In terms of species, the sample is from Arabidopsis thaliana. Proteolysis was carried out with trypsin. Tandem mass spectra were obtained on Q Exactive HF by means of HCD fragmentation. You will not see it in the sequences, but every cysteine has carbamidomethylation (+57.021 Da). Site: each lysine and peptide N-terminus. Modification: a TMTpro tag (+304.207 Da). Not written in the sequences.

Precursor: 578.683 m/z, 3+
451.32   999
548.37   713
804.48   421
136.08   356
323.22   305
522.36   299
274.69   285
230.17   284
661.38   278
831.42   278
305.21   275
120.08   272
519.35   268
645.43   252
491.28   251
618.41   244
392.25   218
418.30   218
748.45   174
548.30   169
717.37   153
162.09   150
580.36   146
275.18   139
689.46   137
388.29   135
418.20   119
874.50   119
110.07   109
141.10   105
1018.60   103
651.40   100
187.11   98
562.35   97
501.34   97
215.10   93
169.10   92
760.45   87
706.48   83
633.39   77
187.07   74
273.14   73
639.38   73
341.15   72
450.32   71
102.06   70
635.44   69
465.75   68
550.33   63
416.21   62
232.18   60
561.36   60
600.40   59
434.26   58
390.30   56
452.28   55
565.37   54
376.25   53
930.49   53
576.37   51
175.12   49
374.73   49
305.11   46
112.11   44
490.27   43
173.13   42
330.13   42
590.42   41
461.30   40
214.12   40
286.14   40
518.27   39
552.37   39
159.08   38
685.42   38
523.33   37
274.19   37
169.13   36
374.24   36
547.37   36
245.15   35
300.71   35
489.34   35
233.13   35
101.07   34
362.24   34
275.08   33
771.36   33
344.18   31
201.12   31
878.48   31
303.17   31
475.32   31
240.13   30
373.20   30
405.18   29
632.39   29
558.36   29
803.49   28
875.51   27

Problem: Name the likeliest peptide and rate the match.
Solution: LTVADVDAPPK, 0.99

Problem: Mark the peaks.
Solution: {"y(1)": 451.32, "y(2)": 548.37, "b(5)": 804.48, "y(3)^2+": 323.22, "y(2)^2+": 274.69, "tag ion": 305.21, "b(2)": 519.35, "y(3)": 645.43, "b(3)": 618.41, "b(1)": 418.30, "b(2)-H2O": 501.34, "b(3)-H2O": 600.40, "a(1)": 390.30, "internal DVD": 330.13, "a(3)": 590.42, "internal VAD": 286.14}

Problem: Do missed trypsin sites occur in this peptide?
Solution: None were missed.

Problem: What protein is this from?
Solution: Uncharacterized protein At2g15860 (Q9XIL7), residues 30 to 40; number of other genes with the same peptide: 2.

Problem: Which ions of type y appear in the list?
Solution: y1, y2 and y3.